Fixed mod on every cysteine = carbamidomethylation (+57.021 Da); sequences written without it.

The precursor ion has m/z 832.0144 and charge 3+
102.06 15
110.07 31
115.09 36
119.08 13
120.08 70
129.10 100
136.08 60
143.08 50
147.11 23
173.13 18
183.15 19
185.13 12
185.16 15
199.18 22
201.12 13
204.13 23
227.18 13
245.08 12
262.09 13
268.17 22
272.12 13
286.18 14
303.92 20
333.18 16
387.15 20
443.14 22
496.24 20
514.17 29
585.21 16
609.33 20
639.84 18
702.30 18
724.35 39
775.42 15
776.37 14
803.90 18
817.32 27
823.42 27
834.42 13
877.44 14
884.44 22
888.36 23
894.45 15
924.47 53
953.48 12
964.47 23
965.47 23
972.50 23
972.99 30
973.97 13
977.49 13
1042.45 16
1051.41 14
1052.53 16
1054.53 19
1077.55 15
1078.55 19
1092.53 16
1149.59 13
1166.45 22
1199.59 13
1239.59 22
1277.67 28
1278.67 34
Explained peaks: y5 (702.30) | y6 (817.32) | y7 (888.36) | y8 (1051.41) | y9 (1166.45) | b2 (262.09) | F immonium (120.08) | Y immonium (136.08)
Suggested sequence: TCAACKDGFFGLDYADYFGCR (90%)
Modified residues: only the fixed ones | Calculated monoisotopic mass: 2493.0188 Da | Matched intensity: 17% | Bond coverage: 6 of 20 | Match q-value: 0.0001 | Species: Mus musculus
Likely co-fragmented peptide: AAEDYGVIKTDMFQTVDLYEGK, 3+, precursor 831.73. Ions: b2 (143.08) | y1 (147.11) | y2 (204.13) | b3 (272.12) | y3 (333.18) | b4 (387.15) | y4 (496.24) | y6 (724.35) | y7 (823.42) | y8 (924.47) | y9 (1052.53) | y10 (1199.59)

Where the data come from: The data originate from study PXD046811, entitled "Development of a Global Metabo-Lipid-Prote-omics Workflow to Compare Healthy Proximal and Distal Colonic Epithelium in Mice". The sample under study is from Mus musculus. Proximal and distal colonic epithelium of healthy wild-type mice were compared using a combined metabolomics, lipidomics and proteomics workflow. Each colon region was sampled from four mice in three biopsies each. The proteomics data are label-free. Recorded for this sample: genotype: wild type; health: healthy. Protease used: trypsin. Acquired on Q Exactive HF-X with HCD.